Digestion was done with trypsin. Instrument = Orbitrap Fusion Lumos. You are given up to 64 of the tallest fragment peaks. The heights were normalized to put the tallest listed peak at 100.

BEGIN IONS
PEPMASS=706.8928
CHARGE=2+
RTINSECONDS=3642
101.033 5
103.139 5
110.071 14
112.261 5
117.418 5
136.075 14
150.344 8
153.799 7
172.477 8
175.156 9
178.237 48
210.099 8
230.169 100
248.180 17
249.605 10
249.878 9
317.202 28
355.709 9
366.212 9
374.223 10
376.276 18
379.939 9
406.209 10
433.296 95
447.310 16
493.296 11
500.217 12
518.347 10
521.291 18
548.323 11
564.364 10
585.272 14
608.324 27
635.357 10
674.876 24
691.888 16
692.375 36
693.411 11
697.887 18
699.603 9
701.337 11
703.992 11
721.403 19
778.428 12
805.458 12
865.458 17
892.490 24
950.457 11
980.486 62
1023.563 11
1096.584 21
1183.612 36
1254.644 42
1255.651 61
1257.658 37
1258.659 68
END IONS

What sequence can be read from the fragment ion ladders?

The precursor at m/z 706.8928 with charge 2+ has a neutral mass of 1411.771 Da.

y ions read from the C-terminal end; the starting point is water plus a proton (19.018):
y1 376.276: +357.258 = K(+229.16)
y2 433.296: +57.020 = G
y3 548.323: +115.027 = D
y4 635.357: +87.034 = S
y5 692.375: +57.018 = G
y6 805.458: +113.083 = L/I
y7 892.490: +87.032 = S
y9 1096.584: +204.094 = a gap that fits F + G (order open)
Gap from the last y ion to MH+: 316.19 = S with the terminal +229.16

We read the b series from the N-terminus, starting from a proton (1.007):
b1 317.202: +316.195 = S with the terminal +229.16
b2 374.223: +57.021 = G
b3 521.291: +147.068 = F
b4 608.324: +87.033 = S
b5 721.403: +113.079 = L/I
b6 778.428: +57.025 = G
b7 865.458: +87.030 = S
b8 980.486: +115.028 = D
Last b ion to MH+ minus water: 414.28 = a gap that fits G + K(+229.16) (order open)

matched_peptide = (tmt)-SGFSLGSDGK(tmt); calculated_mass = 1411.771 Da. The steps do not tell L from I, so the letters chosen there are not shown by the ladders.

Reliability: 0.99
Labelled peaks:
  230.169 whole tag
  317.202 b1
  374.223 b2
  376.276 y1
  433.296 y2
  493.296 a3
  521.291 b3
  548.323 y3
  608.324 b4
  635.357 y4
  692.375 y5
  693.411 a5
  697.887 parent-H2O 2+
  721.403 b5
  778.428 b6
  805.458 y6
  865.458 b7
  892.490 y7
  980.486 b8
  1096.584 y9